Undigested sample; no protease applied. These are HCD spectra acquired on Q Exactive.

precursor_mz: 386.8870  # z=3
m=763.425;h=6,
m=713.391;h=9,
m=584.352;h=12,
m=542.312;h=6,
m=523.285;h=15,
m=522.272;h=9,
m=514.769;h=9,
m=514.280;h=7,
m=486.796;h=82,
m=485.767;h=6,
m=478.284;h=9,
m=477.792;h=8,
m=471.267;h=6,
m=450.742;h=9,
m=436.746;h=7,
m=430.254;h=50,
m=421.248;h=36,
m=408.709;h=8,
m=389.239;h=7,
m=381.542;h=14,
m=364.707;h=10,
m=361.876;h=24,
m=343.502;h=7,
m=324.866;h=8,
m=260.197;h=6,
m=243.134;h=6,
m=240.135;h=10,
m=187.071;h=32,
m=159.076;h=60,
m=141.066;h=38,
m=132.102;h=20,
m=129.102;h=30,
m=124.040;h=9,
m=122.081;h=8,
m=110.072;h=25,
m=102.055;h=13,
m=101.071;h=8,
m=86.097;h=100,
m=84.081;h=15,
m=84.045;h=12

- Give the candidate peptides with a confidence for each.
  GEIARKDEKL
Match probability: 99%

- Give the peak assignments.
  y1: 132.102
y2: 260.197
y3: 389.239
y7^2: 430.254
y8^2: 486.796
y8^3: 324.866
b2: 187.071
b9^2: 514.280
y7-H2O^2: 421.248
y8-H2O^2: 477.792
y8-NH3^2: 478.284
y9-H2O^2: 542.312
a2: 159.076
EI internal: 243.134
ARKD internal: 471.267
imm E-H2O: 84.045
imm K-NH3: 84.081
imm L/I: 86.097
imm E: 102.055